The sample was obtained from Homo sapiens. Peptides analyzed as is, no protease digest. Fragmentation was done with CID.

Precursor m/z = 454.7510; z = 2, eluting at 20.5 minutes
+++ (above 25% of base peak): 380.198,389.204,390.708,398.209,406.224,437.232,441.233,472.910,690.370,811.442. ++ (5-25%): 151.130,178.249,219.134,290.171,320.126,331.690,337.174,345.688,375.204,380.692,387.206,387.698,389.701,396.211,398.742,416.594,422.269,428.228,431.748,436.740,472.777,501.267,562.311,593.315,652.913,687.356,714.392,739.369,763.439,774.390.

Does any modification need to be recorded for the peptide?
No modification to report.

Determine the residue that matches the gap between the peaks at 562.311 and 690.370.
The gap is 128.059, which matches glutamine (Q), residue mass 128.059.

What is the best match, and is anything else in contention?
PPRGPGQSL
Est. probability: 99%
Alternative assignments: none in contention

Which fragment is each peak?
219.134 (y2), 337.174 (b7-NH3^2+), 345.688 (b7^2+), 380.198 (b8-H2O^2+), 380.692 (b8-NH3^2+), 389.204 (b8^2+), 406.224 (y8^2+), 501.267 (y5), 562.311 (b6), 593.315 (internal-PRGPGQ), 690.370 (b7), 714.392 (y7), 811.442 (y8)

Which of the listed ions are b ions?
b6, b7 and b8.